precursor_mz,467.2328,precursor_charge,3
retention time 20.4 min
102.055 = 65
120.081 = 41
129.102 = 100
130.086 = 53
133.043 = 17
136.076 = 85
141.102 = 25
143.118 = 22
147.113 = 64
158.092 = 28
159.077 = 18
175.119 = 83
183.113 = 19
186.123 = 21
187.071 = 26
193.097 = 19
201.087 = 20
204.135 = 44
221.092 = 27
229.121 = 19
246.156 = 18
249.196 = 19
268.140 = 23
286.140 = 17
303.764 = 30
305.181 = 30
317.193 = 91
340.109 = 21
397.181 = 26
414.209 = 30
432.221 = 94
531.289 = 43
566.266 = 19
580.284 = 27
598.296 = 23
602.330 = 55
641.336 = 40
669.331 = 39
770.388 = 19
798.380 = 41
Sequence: QREPSAEAVDAAR
Assignment confidence: strong
Other candidates: none
Modifications: none
Theoretical neutral mass: 1398.6852 Da
Mass error: -6.1 ppm
Matched intensity: 54%
Backbone bonds with an ion: 9 of 12
Taxon: Drosophila melanogaster
Precursor neutral mass: 1398.677 Da
Stretches of unproven order: Q1-E3, P4-S5
Peak annotations:
102.055	immonium E
158.092	y1-NH3
159.077	internal SA
175.119	y1
187.071	internal DA
201.087	internal AE
246.156	y2
268.140	b2-NH3
286.140	internal AVD
317.193	y3
397.181	b3-NH3
414.209	b3
432.221	y4
531.289	y5
580.284	b5-H2O
598.296	b5
602.330	y6
641.336	a6
669.331	b6
798.380	b7

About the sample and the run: The material is from Drosophila melanogaster. The enzyme used for digestion was trypsin. MS instrument: Q Exactive | fragmentation: HCD.